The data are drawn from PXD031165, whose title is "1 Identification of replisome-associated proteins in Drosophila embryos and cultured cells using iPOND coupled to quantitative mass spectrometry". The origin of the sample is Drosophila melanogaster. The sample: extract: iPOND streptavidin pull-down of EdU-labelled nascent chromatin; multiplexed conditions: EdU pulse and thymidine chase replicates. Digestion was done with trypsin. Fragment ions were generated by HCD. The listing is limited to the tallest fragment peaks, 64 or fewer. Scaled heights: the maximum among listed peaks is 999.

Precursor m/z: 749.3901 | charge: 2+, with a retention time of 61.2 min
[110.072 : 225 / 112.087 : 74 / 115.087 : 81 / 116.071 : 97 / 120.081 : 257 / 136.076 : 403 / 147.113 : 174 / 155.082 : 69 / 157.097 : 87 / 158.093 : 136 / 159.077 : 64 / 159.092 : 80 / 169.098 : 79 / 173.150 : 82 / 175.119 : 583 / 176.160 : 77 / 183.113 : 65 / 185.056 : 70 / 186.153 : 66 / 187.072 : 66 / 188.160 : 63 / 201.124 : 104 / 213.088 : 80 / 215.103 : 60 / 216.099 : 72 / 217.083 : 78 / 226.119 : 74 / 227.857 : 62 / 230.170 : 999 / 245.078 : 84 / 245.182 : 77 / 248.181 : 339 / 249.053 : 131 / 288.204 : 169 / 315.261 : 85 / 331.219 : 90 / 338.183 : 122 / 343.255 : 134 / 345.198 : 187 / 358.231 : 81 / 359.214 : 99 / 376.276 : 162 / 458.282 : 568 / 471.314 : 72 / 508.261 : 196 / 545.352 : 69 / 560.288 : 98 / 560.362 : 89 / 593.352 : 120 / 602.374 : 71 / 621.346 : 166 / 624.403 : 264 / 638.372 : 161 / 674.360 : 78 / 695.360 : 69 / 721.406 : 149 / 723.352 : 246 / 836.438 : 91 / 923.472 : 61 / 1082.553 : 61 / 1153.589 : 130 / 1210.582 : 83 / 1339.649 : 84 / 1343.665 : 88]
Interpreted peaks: {"175.119": "y1 +R", "288.204": "y2 +L", "1082.553": "y10", "1153.589": "y11 +A", "345.198": "b1 +[TMT6plex]-D", "560.288": "b4 +ASG", "723.352": "b5 +Y", "836.438": "b6 +I", "923.472": "b7 +S", "1210.582": "b10 +SAE", "158.093": "y1-NH3", "695.360": "a5", "216.099": "int ASG", "112.087": "imm. R-NH3", "136.076": "imm. Y", "230.170": "tag ion"}
Likeliest peptide: [TMT6plex]-DASGYISSAELR
Confidence in the match: 0.99
Also possible: nothing close
Mass error: -1.2 ppm; Explained intensity: 38%; Bonds covered: 8 of 11; Precursor neutral mass: 1496.766 Da; Order taken from the database: S3-G4, S8-E10